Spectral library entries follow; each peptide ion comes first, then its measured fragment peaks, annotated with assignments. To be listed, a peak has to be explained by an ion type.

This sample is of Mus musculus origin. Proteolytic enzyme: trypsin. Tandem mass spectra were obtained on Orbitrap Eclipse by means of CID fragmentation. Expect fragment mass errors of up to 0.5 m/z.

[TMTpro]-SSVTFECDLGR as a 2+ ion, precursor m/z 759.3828
345.13; 561 = y3
479.07; 96 = b2
563.27; 76 = y5
578.33; 147 = b3
826.44; 65 = b5
839.13; 82 = y7
940.27; 160 = y8
955.54; 99 = b6
1126.41; 96 = y10
1155.58; 61 = b8-H2O
1173.62; 999 = b8
1286.44; 45 = b9
Estimated confidence: confident

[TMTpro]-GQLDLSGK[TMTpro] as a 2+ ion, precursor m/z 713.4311
451.41; 877 = y1
490.33; 495 = b2 or y2-H2O
508.38; 906 = y2
595.28; 950 = y3
603.26; 551 = b3
690.35; 384 = y4-H2O or a4
704.16; 698 = precursor-H2O^2
708.26; 540 = y4
823.40; 999 = y5
831.37; 567 = b5
918.38; 669 = b6
936.50; 389 = y6
Estimated confidence: confident